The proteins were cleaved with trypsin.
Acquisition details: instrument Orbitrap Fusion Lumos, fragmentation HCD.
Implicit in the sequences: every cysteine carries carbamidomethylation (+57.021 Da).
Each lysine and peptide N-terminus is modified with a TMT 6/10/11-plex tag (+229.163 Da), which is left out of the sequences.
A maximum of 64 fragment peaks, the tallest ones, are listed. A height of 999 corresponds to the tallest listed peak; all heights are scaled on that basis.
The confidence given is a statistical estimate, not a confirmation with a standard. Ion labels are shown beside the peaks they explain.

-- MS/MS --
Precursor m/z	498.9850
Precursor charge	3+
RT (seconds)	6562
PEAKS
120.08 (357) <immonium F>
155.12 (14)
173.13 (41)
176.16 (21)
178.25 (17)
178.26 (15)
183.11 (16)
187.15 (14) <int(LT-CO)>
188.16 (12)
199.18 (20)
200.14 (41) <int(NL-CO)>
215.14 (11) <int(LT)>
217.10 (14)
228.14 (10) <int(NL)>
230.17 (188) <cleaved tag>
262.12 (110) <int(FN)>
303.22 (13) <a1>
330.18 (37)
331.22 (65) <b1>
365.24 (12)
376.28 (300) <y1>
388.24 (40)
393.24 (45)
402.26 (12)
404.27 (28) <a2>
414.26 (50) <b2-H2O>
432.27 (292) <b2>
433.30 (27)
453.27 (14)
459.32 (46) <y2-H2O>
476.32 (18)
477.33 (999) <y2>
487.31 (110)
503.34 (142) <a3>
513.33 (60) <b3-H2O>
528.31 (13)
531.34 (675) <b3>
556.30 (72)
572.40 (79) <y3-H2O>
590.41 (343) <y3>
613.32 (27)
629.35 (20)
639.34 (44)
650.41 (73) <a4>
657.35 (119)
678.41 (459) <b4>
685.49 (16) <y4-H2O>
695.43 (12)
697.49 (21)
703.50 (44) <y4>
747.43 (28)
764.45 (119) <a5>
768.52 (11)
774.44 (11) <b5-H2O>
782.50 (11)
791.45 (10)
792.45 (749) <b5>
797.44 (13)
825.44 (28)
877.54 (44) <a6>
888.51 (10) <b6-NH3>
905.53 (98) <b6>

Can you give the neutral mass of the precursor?
A neutral mass of 1493.933 Da follows from (m/z − 1.00728) × 3.

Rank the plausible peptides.
TTVFNLLTK
P(correct): 0.99

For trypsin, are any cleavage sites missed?
None present.

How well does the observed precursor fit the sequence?
The theoretical value, m/z 498.9814, yields a relative error of +7.3 ppm.

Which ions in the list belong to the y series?
y1, y2, y3 and y4.